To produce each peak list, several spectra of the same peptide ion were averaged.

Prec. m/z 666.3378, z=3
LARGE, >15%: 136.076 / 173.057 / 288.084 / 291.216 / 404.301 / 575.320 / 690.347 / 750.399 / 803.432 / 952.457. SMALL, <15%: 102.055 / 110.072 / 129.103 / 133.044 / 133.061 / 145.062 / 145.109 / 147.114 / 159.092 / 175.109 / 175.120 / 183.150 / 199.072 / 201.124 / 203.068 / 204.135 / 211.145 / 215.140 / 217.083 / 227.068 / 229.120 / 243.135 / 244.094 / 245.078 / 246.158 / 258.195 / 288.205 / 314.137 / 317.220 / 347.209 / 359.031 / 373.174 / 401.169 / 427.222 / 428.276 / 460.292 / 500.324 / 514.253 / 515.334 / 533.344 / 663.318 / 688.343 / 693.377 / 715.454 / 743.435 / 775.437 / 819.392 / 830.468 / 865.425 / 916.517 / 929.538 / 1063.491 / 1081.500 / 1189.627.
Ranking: {"[+144.1021]-TTLDDIIESDGC[+57.0215]EIK[+144.1021]": "99%"}
Modified residues: an iTRAQ 4-plex tag on the N-terminus, carbamidomethylation on C12 and an iTRAQ 4-plex tag on K15 | Elemental formula: C78[13C]6H141N19[15N]2O32S | Intensity explained: 68% | Order not shown by the fragments: none
Fragment matches: 102.055 (immonium E), 133.044 (immonium C(cam)), 145.062 (internal DG-CO), 145.109 (whole tag), 173.057 (internal DG), 199.072 (internal ES-H2O), 201.124 (internal LD-CO), 203.068 (internal SD), 215.140 (internal TL), 217.083 (internal ES), 229.120 (internal LD), 243.135 (internal IE), 246.158 (b1), 291.216 (y1), 347.209 (b2), 404.301 (y2), 460.292 (b3), 515.334 (y3-H2O), 533.344 (y3), 575.320 (b4), 690.347 (b5), 693.377 (y4), 750.399 (y5), 775.437 (a6), 803.432 (b6), 865.425 (y6), 916.517 (b7), 952.457 (y7), 1063.491 (y8-H2O), 1081.500 (y8)

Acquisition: Organism of origin: Plasmodium falciparum. The experiment used HCD for fragmentation.